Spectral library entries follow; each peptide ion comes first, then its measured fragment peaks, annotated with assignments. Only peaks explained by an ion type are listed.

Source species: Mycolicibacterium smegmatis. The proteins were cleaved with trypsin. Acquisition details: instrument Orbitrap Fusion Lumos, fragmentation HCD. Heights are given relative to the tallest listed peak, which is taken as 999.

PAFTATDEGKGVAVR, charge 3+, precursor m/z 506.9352
141.102 669 a2
169.096 704 b2
175.118 300 y1
343.718 153 y7^2
345.223 157 y3
399.234 247 y8-H2O^2
408.239 212 y8^2
444.293 75 y4
465.753 128 y9^2
501.313 733 y5
516.276 367 y10^2
551.794 519 y11^2
602.318 751 y12^2
675.852 999 y13^2
686.429 251 y7
702.365 175 y14-H2O^2
711.370 632 y14^2
815.470 256 y8
930.496 322 y9
1031.546 266 y10
1102.581 194 y11
Match probability: 99%

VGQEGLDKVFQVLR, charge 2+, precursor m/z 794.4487
157.096 82 b2
157.107 38 y1-H2O
175.118 327 y1
186.086 110 int(GQ)
258.107 125 int(QE)
271.175 57 y2-NH3
285.154 306 b3
286.138 47 int(GLD)
288.201 262 y2
300.153 54 int(EGL)
315.128 200 int(GQE)
386.200 65 a4
387.269 147 y3
414.196 159 b4
471.217 42 b5
515.327 232 y4
584.300 62 b6
587.848 290 y10^2
643.363 107 y11-H2O^2
652.370 247 y11^2
662.395 999 y5
699.328 189 b7
744.908 687 y13^2
761.463 650 y6
827.422 121 b8
889.557 614 y7
926.489 206 b9
1004.584 859 y8
1073.547 73 b10
1117.667 273 y9
1174.688 812 y10
1285.721 68 y11-H2O
1303.730 332 y11
1414.764 95 y12-NH3
Match probability: 99%